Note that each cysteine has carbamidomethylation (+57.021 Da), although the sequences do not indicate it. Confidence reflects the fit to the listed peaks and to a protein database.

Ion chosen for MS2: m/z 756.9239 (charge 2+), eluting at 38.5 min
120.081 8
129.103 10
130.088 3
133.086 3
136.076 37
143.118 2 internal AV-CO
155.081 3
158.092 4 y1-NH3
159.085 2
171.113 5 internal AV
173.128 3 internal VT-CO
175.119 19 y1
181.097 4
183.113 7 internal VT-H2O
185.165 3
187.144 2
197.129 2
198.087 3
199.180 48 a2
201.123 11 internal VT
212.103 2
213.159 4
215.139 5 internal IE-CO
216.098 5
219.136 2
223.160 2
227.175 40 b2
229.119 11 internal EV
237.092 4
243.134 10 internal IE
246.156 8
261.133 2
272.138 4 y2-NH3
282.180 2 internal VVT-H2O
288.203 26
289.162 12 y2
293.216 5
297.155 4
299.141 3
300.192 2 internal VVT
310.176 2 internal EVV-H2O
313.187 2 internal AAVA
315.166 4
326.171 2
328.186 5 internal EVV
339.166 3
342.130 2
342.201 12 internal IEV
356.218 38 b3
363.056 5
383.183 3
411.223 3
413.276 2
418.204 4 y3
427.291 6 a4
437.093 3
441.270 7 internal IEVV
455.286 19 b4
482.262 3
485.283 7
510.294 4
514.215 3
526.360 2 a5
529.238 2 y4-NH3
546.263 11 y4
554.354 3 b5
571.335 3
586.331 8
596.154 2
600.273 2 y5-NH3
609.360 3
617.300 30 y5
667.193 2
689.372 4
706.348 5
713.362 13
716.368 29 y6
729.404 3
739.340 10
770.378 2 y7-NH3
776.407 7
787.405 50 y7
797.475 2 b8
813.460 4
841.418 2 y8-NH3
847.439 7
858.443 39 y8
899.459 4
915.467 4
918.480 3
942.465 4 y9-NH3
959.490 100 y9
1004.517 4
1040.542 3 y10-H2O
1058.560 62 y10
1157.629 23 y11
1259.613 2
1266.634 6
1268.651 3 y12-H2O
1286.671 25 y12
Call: LIEVVTAAVAQENR
Confidence: high
Mods: none
Error: +1.6 ppm
Share of listed intensity explained: 70%
Bond coverage: 12 of 13

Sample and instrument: Peptides were generated by digestion with trypsin. MS used: Q Exactive.